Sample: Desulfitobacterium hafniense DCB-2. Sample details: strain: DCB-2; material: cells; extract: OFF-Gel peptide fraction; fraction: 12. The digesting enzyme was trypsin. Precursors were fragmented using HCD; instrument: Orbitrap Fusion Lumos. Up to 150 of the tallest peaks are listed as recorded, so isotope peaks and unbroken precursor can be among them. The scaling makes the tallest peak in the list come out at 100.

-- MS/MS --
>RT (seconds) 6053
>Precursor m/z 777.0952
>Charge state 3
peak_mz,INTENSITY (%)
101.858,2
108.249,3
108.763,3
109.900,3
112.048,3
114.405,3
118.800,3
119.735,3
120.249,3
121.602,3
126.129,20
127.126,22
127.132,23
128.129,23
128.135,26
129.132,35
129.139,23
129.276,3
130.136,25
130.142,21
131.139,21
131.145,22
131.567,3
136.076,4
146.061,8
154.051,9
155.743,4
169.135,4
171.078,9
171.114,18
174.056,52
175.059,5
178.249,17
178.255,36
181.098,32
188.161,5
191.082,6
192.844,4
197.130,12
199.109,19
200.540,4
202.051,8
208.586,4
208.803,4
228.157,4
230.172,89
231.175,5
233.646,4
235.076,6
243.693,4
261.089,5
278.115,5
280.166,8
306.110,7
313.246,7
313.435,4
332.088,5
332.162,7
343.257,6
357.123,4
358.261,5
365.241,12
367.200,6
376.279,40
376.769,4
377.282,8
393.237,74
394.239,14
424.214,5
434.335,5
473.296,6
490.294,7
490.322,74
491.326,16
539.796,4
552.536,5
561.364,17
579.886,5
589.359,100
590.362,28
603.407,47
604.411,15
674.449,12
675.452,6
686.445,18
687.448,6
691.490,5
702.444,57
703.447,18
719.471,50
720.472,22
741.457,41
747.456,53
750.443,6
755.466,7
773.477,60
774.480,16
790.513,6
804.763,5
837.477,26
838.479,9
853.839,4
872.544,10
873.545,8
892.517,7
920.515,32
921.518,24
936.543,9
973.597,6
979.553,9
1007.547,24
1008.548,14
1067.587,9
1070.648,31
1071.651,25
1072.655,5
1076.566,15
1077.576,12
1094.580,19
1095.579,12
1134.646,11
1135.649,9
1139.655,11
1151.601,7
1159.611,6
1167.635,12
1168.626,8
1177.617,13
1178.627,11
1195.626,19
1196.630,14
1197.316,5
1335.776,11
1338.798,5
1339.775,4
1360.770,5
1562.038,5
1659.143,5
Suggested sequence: (tmt)-YPVIW(diox)SSTPTVSM(ox)LNK(tmt) (confidence 90%)
Intensity explained: 72%
Precursor neutral mass: 2328.264 Da
Identified fragments: 376.279 = y1, 490.322 = y2, 603.407 = y3, 750.443 = y4, 837.477 = y5, 936.543 = y6, 1134.646 = y8, 393.237 = b1, 490.294 = b2, 589.359 = b3, 702.444 = b4, 920.515 = b5, 1007.547 = b6, 1094.580 = b7, 1195.626 = b8, 473.296 = y2-NH3, 686.445 = y4-CH4SO, 773.477 = y5-CH4SO, 872.544 = y6-CH4SO, 973.597 = y7-CH4SO, 1070.648 = y8-CH4SO, 1076.566 = b7-H2O, 1177.617 = b8-H2O, 365.241 = a1, 561.364 = a3, 674.449 = a4, 892.517 = a5, 979.553 = a6, 1167.635 = a8, 169.135 = int PV-CO, 171.114 = int TP-CO, 181.098 = int TP-H2O, 197.130 = int PV, 199.109 = int TP, 235.076 = int SM(ox), 278.115 = int W(diox)S-CO, 306.110 = int W(diox)S, 332.162 = int IW(diox), 136.076 = Y immonium, 230.172 = cleaved tag, 126.129 = reporter ion, 127.126 = reporter ion, 127.132 = reporter ion, 128.129 = reporter ion, 128.135 = reporter ion, 129.132 = reporter ion, 129.139 = reporter ion, 130.136 = reporter ion, 130.142 = reporter ion, 131.139 = reporter ion, 131.145 = reporter ion, 231.175 = cleaved tag isotope, 377.282 = y1 isotope, 394.239 = b1 isotope, 491.326 = y2 isotope, 590.362 = b3 isotope, 604.411 = y3 isotope, 675.452 = a4 isotope, 687.448 = y4-CH4SO isotope, 703.447 = b4 isotope, 774.480 = y5-CH4SO isotope, 838.479 = y5 isotope, 873.545 = y6-CH4SO isotope, 921.518 = b5 isotope, 1008.548 = b6 isotope, 1071.651 = y8-CH4SO isotope, 1072.655 = y8-CH4SO 2nd isotope, 1077.576 = b7-H2O isotope, 1095.579 = b7 isotope, 1135.649 = y8 isotope, 1178.627 = b8-H2O isotope, 1196.630 = b8 isotope